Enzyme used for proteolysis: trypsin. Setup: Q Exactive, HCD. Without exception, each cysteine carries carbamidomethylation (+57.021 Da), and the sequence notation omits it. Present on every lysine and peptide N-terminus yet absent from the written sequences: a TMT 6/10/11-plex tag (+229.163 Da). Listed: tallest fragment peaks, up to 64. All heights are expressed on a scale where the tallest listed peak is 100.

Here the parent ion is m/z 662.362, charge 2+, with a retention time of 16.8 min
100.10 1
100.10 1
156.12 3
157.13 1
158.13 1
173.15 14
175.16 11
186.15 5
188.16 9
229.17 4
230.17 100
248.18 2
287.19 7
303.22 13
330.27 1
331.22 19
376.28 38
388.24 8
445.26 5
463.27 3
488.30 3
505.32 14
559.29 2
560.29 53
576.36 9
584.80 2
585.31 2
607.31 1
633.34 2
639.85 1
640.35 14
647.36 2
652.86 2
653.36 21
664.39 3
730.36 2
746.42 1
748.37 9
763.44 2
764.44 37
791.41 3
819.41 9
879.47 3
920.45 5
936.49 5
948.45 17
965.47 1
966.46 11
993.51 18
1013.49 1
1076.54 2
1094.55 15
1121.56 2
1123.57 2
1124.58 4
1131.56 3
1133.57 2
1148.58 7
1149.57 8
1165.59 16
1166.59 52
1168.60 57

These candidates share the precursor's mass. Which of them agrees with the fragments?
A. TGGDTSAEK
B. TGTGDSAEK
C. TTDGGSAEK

Pick A, TGGDTSAEK. Count of matched b and y ions: 14 for A, 10 for B and 8 for C.

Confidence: high, 99%
What each peak is:
ion	m/z
whole tag	230.17
b4	560.29
y1	376.28
y5	764.44
parent-H2O++	653.36
b1	331.22
y8	993.51
b8	948.45
y2	505.32
a1	303.22
b7	819.41
b6	748.37
y3	576.36
b2	388.24
b3	445.26
a8	920.45
y7	936.49
a7	791.41
y6	879.47
b6-H2O	730.36
y5-H2O	746.42